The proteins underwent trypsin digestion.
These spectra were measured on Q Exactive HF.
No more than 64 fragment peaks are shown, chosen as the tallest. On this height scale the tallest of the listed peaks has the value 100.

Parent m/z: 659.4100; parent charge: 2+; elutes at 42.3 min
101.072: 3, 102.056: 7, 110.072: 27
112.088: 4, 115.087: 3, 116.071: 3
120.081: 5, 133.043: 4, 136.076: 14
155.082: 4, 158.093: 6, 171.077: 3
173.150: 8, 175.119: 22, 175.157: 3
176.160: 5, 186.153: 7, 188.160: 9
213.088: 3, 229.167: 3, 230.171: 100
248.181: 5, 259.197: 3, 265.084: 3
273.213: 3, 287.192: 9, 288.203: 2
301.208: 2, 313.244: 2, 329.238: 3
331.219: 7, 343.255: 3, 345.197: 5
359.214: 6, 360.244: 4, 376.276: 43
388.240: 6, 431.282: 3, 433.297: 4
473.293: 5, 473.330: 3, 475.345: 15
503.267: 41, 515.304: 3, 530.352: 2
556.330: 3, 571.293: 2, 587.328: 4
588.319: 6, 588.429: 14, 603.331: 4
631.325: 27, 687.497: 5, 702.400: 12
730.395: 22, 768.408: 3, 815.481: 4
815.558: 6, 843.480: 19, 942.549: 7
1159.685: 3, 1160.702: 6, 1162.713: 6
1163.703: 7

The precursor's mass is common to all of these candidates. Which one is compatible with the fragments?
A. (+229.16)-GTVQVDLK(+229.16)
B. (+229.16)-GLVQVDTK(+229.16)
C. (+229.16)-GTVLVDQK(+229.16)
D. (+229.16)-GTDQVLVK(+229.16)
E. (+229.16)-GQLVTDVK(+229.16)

Choice D, (+229.16)-GTDQVLVK(+229.16). Counting the matched b and y ions gives 4 for A, 3 for B, 4 for C, 12 for D and 5 for E.

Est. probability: 0.90
Fragment ions: [(376.276, "y1"), (475.345, "y2"), (588.429, "y3"), (687.497, "y4"), (815.558, "y5"), (287.192, "b1"), (388.240, "b2"), (503.267, "b3"), (631.325, "b4"), (730.395, "b5"), (843.480, "b6"), (942.549, "b7"), (259.197, "a1"), (360.244, "a2"), (603.331, "a4"), (702.400, "a5"), (815.481, "a6"), (101.072, "imm Q"), (230.171, "whole tag")]